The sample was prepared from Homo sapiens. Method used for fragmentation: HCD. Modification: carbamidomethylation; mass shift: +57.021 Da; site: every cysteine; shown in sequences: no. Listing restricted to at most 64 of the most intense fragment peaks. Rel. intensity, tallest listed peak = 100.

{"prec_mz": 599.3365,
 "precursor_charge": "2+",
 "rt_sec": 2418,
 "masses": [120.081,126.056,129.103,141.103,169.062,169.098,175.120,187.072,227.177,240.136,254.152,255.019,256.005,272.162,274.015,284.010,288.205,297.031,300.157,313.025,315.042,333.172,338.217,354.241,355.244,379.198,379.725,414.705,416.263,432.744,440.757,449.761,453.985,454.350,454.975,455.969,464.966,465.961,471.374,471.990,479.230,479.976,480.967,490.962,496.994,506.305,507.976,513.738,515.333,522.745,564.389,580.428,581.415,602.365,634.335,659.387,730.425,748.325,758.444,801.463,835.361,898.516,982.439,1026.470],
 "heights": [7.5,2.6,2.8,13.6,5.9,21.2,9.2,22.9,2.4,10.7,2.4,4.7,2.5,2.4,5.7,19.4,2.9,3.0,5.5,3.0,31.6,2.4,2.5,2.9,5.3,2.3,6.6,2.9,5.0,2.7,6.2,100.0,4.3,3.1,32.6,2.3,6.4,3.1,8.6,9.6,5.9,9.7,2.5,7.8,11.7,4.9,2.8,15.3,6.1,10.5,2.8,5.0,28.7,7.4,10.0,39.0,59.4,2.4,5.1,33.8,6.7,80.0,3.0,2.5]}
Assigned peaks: int. PA-CO at 141.10, b(2)-H2O at 169.06, int. PA at 169.10, y(1) at 175.12, b(2) at 187.07, int. PAA at 240.14, a(3) at 272.16, b(3) at 300.16, b(4)-H2O at 379.20, y(3) at 416.26, y(9)-H2O 2+ at 440.76, y(9) 2+ at 449.76, y(10) 2+ at 506.31, y(4) at 515.33, y(5) at 602.37, y(6) at 659.39, y(7) at 730.43, y(8) at 801.46, y(9) at 898.52
Candidate: Q(deam)GLPAAGSVLQR (0.99)
Mods: deamidation on Q1
Molecular formula: C51H88N16O17
Precursor mass error: +5.9 ppm
Protein match: Basic leucine zipper transcriptional factor ATF-like 3 (BATF3, Q9NR55)
Position in protein: 3-14
Taxon: Homo sapiens